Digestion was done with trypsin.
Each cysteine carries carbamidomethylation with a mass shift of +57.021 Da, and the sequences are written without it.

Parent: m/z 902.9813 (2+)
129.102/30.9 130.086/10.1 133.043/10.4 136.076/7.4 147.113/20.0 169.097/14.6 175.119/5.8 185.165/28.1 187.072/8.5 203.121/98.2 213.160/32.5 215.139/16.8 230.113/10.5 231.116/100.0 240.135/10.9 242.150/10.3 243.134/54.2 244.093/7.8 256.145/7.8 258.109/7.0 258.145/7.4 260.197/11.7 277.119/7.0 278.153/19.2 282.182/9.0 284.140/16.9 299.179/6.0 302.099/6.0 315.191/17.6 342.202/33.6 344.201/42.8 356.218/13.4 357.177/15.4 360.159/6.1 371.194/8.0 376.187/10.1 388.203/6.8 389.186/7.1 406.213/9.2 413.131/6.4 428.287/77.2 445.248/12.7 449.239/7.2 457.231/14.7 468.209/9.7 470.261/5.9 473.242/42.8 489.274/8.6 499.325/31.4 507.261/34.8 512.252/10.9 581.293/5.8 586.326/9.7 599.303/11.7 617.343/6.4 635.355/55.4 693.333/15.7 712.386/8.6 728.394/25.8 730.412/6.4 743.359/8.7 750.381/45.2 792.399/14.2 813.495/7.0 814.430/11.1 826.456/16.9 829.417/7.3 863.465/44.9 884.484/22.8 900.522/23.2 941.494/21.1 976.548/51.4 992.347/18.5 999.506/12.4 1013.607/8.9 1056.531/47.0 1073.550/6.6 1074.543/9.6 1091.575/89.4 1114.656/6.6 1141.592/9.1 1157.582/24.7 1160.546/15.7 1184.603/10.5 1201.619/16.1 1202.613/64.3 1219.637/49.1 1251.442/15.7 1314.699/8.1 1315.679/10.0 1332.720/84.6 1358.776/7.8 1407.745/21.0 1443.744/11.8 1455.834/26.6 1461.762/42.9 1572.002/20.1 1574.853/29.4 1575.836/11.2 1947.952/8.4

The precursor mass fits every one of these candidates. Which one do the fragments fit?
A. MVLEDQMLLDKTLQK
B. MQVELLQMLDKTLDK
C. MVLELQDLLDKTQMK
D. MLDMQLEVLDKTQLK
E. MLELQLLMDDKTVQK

Answer: C (MVLELQDLLDKTQMK). Series b and y, matched ions: 8 for A, 3 for B, 18 for C, 4 for D and 2 for E.

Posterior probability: 0.99
Matched peaks:
y1-H2O	129.10
y1-NH3	130.09
y1	147.11
a2	203.12
int. LE-CO	215.14
int. TQ	230.11
b2	231.12
int. LQ	242.15
int. LE	243.13
int. QD	244.09
y2	278.15
b3	344.20
int. LEL	356.22
int. LQD	357.18
int. ELQ	371.19
y3-H2O	388.20
y3-NH3	389.19
y3	406.21
a4	445.25
int. DLLD	457.23
int. LQDL	470.26
b4	473.24
y4	507.26
b5	586.33
y5-H2O	617.34
y5	635.36
y6	750.38
b7	829.42
y7	863.47
y8	976.55
y9-NH3	1074.54
y9	1091.58
y10-H2O	1201.62
y10-NH3	1202.61
y10	1219.64
y11-H2O	1314.70
y11	1332.72
y12-H2O	1443.74
y12	1461.76
y13	1574.85
Likely co-fragmented peptide: IVEFLQEDGEVSAMTGDGVNDAPALK, charge 3, m/z 902.43; its peaks: b2 213.16, y2 260.20, b3 342.20, y4 428.29, b4 489.27, y5 499.33, y7 728.39, b6 730.41, y9 884.48, y10 999.51, y11 1056.53, y12 1157.58, b10 1160.55